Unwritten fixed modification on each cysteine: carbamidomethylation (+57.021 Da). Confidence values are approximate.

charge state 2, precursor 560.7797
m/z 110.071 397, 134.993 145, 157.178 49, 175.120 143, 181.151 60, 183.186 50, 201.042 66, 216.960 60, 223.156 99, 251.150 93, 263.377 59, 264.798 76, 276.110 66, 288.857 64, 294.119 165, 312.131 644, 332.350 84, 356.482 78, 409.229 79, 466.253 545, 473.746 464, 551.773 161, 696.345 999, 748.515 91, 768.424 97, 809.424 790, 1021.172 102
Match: SSHLTEGPHR, probability 99%
Mods: none; Chemical formula: C46H73N17O16; Calculated mass: 1119.5421 Da; Precursor mass error: +2.4 ppm; Share of listed intensity explained: 80%; Backbone bonds with an ion: 6 of 9; Protein match: Tudor-interacting repair regulator protein (NUDT16L1, Q9BRJ7); Precursor neutral mass: 1119.545 Da; Order not fixed by the main ion series: T5-E6, P8-H9
Annotation: 175.120 [y1] | 409.229 [y3] | 466.253 [y4] | 696.345 [y6] | 809.424 [y7] | 473.746 [y8^2+] | 312.131 [b3] | 294.119 [b3-H2O] | 551.773 [precursor-H2O^2+] | 223.156 [int HL-CO] | 251.150 [int HL] | 110.071 [Imm-H]

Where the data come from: Species sampled: Homo sapiens. Fragmentation by HCD.